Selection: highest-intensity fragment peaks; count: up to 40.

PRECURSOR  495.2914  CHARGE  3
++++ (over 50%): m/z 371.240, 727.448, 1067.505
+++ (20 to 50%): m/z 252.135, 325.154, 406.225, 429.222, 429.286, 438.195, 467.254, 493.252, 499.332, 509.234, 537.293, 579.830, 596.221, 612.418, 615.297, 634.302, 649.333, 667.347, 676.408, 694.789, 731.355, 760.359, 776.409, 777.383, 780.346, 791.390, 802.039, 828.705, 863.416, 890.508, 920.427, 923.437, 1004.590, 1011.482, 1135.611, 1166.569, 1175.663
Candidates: {"PIVGNLYDIKPVR": "good"}
PTMs: none | Calculated monoisotopic mass: 1482.8558 Da | Precursor mass error: -2.3 ppm | Matched intensity: 23% | Backbone bonds with an ion: 5 of 12 | Neutral mass: 1482.852 Da | Residues whose order the peaks leave open: P1-L6, P11-R13
Fragment annotation: 371.24 is y3 | 499.33 is y4 | 612.42 is y5 | 727.45 is y6 | 890.51 is y7

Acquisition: The material is from Arabidopsis thaliana. The sample: extract: IgG bead affinity purification, in-gel tryptic digest. Protein digestion was performed with trypsin. Spectrometer: maXis.